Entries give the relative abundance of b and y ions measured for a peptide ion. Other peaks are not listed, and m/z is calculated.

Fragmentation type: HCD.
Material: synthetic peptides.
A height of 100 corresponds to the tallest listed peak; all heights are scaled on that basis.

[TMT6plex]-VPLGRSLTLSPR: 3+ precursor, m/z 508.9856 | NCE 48
175.119 32 y1
272.172 19 y2
329.239 100 b1
359.204 14 y3
376.753 9 b5++
420.269 4 b6++
426.291 6 b2
465.280 1 y8++
472.288 14 y4
476.811 4 b7++
493.791 2 y9++
527.335 10 b8++
539.375 13 b3
550.333 3 y10++
573.336 21 y5
583.877 3 b9++
596.397 9 b4
598.859 13 y11++
686.420 9 y6
773.452 12 y7
839.530 1 b6
1053.662 1 b8

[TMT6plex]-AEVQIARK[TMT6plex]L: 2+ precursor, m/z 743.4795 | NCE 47
301.207 48 b1
430.250 100 b2
489.360 29 y2
528.858 3 y7++
529.318 42 b3
645.461 4 y3
657.377 75 b4
716.498 8 y4
770.461 22 b5
829.582 4 y5
841.498 13 b6
957.641 4 y6
997.599 4 b7
1056.709 9 y7
1185.752 5 y8

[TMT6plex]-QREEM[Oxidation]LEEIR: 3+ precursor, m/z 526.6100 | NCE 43
175.119 100 y1
257.669 15 b2++
288.203 82 y2
322.190 14 b3++
358.229 17 b1
386.711 31 b4++
417.246 34 y3
460.229 9 b5++
516.771 3 b6++
546.288 43 y4
581.292 11 b7++
645.813 8 b8++
659.372 29 y5
702.356 2 b9++
772.415 3 b4

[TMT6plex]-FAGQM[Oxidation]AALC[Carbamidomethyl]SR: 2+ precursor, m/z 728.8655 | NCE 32
175.119 100 y1
262.151 20 y2
377.239 100 b1
448.276 60 b2
505.297 40 b3
633.356 40 b4
677.340 40 y6
851.428 40 b6
922.465 60 b7
1009.455 40 y9
1035.549 40 b8
1080.492 80 y10

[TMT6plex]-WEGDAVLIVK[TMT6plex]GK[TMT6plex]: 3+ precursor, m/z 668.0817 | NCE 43
376.276 17 y1
395.781 3 y3++
416.250 24 b1
433.297 44 y2
445.315 6 y4++
501.857 5 y5++
545.292 21 b2
558.399 3 y6++
602.314 7 b3
643.452 3 y8++
717.341 100 b4
729.476 1 y10++
788.378 67 b5
790.555 19 y3
793.998 1 y11++
887.446 50 b6
889.624 16 y4
1000.530 31 b7
1002.708 8 y5
1113.614 11 b8
1115.792 7 y6
1212.683 3 b9
1214.860 1 y7
1457.946 1 y10

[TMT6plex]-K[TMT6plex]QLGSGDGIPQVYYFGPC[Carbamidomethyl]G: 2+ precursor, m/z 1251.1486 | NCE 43
236.070 78 y2
333.123 100 y3
390.144 30 y4
537.213 5 y5
587.428 66 b1
657.893 58 b9++
706.419 5 b10++
715.487 46 b2
770.448 14 b11++
819.983 1 b12++
828.571 22 b3
885.592 14 b4
972.624 8 b5
1029.646 5 b6
1144.673 58 b7
1201.694 52 b8
1314.778 22 b9
1539.890 1 b11

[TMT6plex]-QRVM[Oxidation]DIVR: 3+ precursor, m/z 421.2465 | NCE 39
175.119 100 y1
257.669 35 b2++
274.187 21 y2
307.203 4 b3++
358.229 27 b1
380.720 2 b4++
387.271 65 y3
438.234 48 b5++
494.776 8 b6++
502.298 29 y4
544.310 2 b7++
649.334 2 y5

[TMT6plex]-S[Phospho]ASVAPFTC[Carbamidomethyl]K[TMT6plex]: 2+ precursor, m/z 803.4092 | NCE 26
376.276 39 y1
397.169 21 b1
468.206 5 b2
536.306 18 y2
637.354 16 y3
654.306 13 b4
725.343 36 b5
881.475 100 y5
952.512 47 y6
1051.581 13 y7
1138.613 12 y8
1209.650 13 y9

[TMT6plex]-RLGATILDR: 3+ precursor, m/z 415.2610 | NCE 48
175.119 100 y1
193.639 16 b1++
278.692 5 b3++
290.146 13 y2
314.211 4 b4++
364.734 14 b5++
386.271 5 b1
403.230 26 y3
421.276 2 b6++
516.314 9 y4
617.362 3 y5
627.414 3 b4
688.399 1 y6
728.462 3 b5
745.420 4 y7
858.504 2 y8

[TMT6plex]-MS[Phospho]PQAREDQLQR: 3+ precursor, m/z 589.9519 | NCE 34
175.119 29 y1
272.664 7 y4++
303.178 2 y2
361.211 7 b1
416.262 2 y3
472.749 2 y7++
490.733 2 b6++
508.268 9 y8++
528.209 8 b2
544.320 26 y4
572.297 3 y9++
612.768 9 b8++
620.823 100 y10++
659.347 5 y5
676.797 5 b9++
733.339 3 b10++
753.320 2 b4
788.390 7 y6
797.368 2 b11++